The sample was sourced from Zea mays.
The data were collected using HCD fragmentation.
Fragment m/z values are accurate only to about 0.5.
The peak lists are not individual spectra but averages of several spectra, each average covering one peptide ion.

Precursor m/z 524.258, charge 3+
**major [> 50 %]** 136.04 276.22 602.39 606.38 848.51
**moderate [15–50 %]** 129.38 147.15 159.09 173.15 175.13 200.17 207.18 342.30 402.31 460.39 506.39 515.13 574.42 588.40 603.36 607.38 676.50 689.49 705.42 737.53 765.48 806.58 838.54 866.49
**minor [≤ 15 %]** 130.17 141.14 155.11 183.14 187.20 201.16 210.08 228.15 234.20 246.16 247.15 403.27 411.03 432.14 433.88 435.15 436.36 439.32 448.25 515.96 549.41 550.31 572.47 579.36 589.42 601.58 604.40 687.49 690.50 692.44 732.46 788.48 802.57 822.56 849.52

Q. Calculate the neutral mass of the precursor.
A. 1569.752 Da = 3 × (m/z − 1.00728).

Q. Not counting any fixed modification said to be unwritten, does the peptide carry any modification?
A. No modifications to list.

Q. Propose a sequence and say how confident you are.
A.
#1 RNAPYYTVGTGDTR (99%)

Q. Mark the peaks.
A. immonium Y (136.04), y1 (175.13), y2 (276.22), b3 (342.30), b7++ (433.88), b4 (439.32), y4 (448.25), y5 (549.41), a5 (574.42), b5 (602.39), b5 iso1 (603.36), y6 (606.38), y6 iso1 (607.38), y7 (705.42), b6 (765.48), b7-H2O (848.51), b7-H2O iso1 (849.52), b7 (866.49)

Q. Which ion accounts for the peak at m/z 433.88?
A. The identity of the m/z 433.88 peak is b7++: the first 7 residues (RNAPYYT), charge 2+.

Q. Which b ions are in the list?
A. b3, b4, b5, b6 and b7.